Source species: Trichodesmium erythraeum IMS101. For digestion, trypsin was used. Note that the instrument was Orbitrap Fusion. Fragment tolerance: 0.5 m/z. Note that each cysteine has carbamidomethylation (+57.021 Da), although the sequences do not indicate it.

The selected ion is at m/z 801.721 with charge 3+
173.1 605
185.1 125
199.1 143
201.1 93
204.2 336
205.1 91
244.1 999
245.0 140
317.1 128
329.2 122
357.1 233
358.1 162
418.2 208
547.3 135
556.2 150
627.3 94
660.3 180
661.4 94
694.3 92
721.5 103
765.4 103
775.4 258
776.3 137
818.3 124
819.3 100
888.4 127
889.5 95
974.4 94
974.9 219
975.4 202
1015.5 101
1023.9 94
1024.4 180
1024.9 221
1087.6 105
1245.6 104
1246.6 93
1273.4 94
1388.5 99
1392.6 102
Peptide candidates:
* DGAIVCNSGHFDIEIDLETLGK, 0.99
PTMs: only the fixed ones
Matched intensity: 66%
Bonds covered: 15 of 21
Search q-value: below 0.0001
Observed mass: 2402.141 Da
Peak identities:
173.1 605 b2
185.1 125 n/a
199.1 143 n/a
201.1 93 n/a
204.2 336 y2
205.1 91 n/a
244.1 999 b3
245.0 140 n/a
317.1 128 y3
329.2 122 a4
357.1 233 b4
358.1 162 n/a
418.2 208 y4
547.3 135 y5
556.2 150 n/a
627.3 94 n/a
660.3 180 y6
661.4 94 y6 iso1
694.3 92 n/a
721.5 103 n/a
765.4 103 y13²⁺
775.4 258 y7
776.3 137 y7 iso1
818.3 124 n/a
819.3 100 n/a
888.4 127 y8
889.5 95 n/a
974.4 94 n/a
974.9 219 y17²⁺
975.4 202 n/a
1015.5 101 y18-NH3²⁺ or y18-H2O²⁺
1023.9 94 n/a
1024.4 180 y18²⁺
1024.9 221 n/a
1087.6 105 n/a
1245.6 104 y11
1246.6 93 y11 iso1
1273.4 94 b12
1388.5 99 n/a
1392.6 102 y12